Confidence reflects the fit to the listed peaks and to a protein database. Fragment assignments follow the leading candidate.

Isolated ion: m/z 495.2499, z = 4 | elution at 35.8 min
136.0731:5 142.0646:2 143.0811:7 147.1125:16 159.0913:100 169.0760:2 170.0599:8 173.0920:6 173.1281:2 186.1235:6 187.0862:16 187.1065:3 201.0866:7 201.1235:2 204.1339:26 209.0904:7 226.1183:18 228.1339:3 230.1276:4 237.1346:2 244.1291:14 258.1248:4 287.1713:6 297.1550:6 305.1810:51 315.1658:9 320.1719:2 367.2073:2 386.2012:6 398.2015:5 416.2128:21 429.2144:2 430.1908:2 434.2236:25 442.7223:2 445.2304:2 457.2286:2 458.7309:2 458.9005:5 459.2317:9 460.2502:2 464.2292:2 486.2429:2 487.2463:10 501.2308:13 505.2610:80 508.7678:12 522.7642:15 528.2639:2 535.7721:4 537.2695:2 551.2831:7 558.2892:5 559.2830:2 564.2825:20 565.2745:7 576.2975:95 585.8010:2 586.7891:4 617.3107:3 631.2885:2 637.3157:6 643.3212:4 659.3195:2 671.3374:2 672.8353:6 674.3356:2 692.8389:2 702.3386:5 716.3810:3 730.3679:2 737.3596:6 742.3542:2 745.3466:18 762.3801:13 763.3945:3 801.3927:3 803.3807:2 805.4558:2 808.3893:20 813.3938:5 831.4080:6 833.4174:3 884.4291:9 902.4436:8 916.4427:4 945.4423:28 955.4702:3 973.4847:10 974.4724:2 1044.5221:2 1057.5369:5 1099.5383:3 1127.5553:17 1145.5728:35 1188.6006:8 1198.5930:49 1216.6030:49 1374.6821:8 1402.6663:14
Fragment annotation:
ion	m/z
int AA	143.08
y1	147.11
imm. W	159.09
int TA	173.09
int VT-28	173.13
y2-18	186.12
y2-17	187.11
int AE	201.09
int VT	201.12
y2	204.13
b2-18	226.12
int AW-28	230.13
int HV	237.13
b2	244.13
int AW	258.12
a3	287.17
b3-18	297.16
y3	305.18
b3	315.17
b4	386.20
y4-18	416.21
y4	434.22
int VAHH	445.23
y9-18^2+	458.73
b9-18^2+	464.23
y5-18	487.25
b5	501.23
y5	505.26
b10^2+	522.76
y6-18	558.29
b11-18^2+	564.28
y6	576.30
y11^2+	585.80
b7	671.34
b13-18^2+	692.84
y14-18^2+	730.37
b14^2+	737.36
y7-17	745.35
y7	762.38
b8	808.39
y8	833.42
b18^2+	916.44
b9	945.44
b10	1044.52
b11-18	1127.56
b11	1145.57
b12-18	1198.59
b12	1216.60
a13	1374.68
b13	1402.67
Candidate: DKAADVAHHVTAWAAETGK
Reliability: firm, 99%
Elemental formula: C86H132N26O28 | Calculated mass: 1976.9704 Da | Bonds covered: 16 of 18 | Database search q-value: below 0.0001 | Protein: PH domain-containing protein (SMACR_00211, A0A8S9A1B3) | Protein positions: 122-140 | Stretches of unproven order: D1-K2, V6-A7

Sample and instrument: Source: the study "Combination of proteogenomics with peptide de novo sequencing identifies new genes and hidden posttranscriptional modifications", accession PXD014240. This one is from Sordaria macrospora. Sample conditions: strain: R19027 (wild type); genotype: wild type; genome: PRJNA391581; material: mycelium; time: 7 days; medium: BMM liquid medium; method: trypsin digestion, pH 8. The digesting enzyme was trypsin.